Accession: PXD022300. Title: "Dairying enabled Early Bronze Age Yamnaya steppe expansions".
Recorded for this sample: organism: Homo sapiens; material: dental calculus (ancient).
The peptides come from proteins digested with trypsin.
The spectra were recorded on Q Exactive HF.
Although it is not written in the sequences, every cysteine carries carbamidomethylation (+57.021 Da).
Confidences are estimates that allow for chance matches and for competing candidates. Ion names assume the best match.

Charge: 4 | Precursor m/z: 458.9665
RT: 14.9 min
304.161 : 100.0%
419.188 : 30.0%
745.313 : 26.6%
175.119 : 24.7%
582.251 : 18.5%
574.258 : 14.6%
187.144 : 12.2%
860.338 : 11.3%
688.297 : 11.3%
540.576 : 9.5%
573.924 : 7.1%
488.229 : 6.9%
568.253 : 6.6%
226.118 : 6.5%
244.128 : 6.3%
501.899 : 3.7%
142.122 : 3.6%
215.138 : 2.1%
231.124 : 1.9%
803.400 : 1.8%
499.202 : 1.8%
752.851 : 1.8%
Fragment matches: 175.119 is y1, 304.161 is y2, 419.188 is y3, 582.251 is y4, 745.313 is y5, 860.338 is y6, 499.202 is y7++, 688.297 is y10++, 501.899 is y11+++, 573.924 is y13+++, 215.138 is b2, 187.144 is a2, 244.128 is int DK
Top hit: LTDKSYKHN(deam)YYDER
Probability: 99%
Elemental formula: C81H117N21O28 | Precursor mass error: -0.4 ppm | Bonds covered: 11 of 13 | Precursor neutral mass: 1831.837 Da